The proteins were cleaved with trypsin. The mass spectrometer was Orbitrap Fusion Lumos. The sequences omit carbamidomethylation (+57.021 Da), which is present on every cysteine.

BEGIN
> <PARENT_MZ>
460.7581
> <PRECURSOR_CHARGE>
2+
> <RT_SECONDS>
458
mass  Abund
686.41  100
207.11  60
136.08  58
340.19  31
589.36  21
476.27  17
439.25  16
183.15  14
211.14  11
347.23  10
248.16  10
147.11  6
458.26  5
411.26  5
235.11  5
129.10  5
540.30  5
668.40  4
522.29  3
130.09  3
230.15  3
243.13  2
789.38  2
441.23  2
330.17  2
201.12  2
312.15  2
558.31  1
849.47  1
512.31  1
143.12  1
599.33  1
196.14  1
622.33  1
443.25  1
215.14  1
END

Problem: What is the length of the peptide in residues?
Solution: 8 residues long.

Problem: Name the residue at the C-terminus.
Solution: Lysine (K)

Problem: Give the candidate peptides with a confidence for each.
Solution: AYPLEVTK
Probability: 99%

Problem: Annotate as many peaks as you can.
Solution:
- 686.41: y6
- 207.11: a2
- 136.08: immonium Y
- 340.19: PLE internal
- 589.36: y5
- 476.27: y4
- 439.25: PLEV internal
- 183.15: PL-CO internal
- 211.14: PL internal
- 347.23: y3
- 248.16: y2
- 147.11: y1
- 458.26: y4-H2O
- 235.11: b2
- 129.10: y1-H2O
- 540.30: PLEVT internal
- 668.40: y6-H2O
- 130.09: y1-NH3
- 230.15: y2-H2O
- 243.13: LE internal
- 330.17: EVT internal
- 201.12: VT internal
- 312.15: EVT-H2O internal
- 849.47: y7
- 443.25: LEVT internal
- 215.14: LE-CO internal